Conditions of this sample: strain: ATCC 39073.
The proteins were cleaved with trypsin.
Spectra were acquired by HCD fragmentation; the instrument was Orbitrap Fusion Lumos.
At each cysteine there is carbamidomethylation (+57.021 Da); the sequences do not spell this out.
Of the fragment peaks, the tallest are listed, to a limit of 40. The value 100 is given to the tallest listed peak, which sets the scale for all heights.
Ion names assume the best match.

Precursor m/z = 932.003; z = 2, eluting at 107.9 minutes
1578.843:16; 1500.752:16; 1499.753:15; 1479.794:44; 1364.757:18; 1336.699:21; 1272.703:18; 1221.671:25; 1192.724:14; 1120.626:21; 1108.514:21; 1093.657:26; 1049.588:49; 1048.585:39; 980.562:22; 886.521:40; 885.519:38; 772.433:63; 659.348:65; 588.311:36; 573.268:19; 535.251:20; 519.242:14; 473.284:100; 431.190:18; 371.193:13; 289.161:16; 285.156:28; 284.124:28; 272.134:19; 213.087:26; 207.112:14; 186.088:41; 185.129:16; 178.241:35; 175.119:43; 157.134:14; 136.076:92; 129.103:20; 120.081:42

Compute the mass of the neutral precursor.
Take the m/z, subtract 1.00728, multiply what remains by 2, and you get 1861.991 Da.

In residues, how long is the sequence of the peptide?
Residues: 17.

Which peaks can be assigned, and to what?
175.119 y1+ +R | 980.562 y8+ | 1093.657 y9+ +I | 1192.724 y10+ +V | 1364.757 y12+ +GD | 1479.794 y13+ +D | 1578.843 y14+ +V | 186.088 b2+ +GQ | 285.156 b3+ +V | 371.193 internal-VVDG | 136.076 immonium Y

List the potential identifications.
GQVVDGDVIMTILALYR
Certainty: almost certain, 99%
Apparently also in the isolation window: YNKEPDAFAALAYDTAYLLADAINR (3+, m/z 930.47): 289.161 y2+ | 473.284 y4+ | 535.251 b4+ | 588.311 y5+ | 659.348 y6+ | 772.433 y7+ | 885.519 y8+ | 1048.585 y9+